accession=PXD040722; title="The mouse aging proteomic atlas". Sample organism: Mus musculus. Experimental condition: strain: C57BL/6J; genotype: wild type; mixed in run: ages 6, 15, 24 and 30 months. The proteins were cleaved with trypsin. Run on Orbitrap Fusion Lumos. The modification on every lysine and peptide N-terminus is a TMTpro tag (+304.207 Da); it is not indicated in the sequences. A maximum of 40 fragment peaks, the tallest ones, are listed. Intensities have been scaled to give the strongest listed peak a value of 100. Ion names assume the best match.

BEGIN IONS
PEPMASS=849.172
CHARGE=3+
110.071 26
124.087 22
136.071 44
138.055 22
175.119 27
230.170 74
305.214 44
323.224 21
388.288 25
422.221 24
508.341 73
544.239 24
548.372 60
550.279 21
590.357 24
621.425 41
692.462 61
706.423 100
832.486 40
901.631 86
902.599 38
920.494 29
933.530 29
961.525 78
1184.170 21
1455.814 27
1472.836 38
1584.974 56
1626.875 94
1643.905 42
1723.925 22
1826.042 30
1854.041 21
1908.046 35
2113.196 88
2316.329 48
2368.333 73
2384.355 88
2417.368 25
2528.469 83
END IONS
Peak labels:
mz,ion
508.341,y2 +GK
621.425,y3 +L
692.462,y4 +A
902.599,y6 +PI
1584.974,y12
590.357,b2 +ER
832.486,b4 +IE
961.525,b5 +E
1472.836,b9
1643.905,b11 +GN
1854.041,b13 +PI
1826.042,y14-17
1455.814,b9-17
1626.875,b11-17
1723.925,b12-17
1908.046,b14-17
933.530,a5
305.214,whole tag
Ranked matches:
  ERIEEIRLEGNPIALGK (confidence 0.99)
Elemental formula: C100[13C]14H195N27[15N]4O33
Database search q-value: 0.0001
Protein: Mimecan (Ogn, Q62000)
Protein positions: 265-281
Measured neutral mass: 2544.494 Da
Stretches of unproven order: E1-R2, I3-E4, I6-E9, G10-N11, P12-I13, G16-K17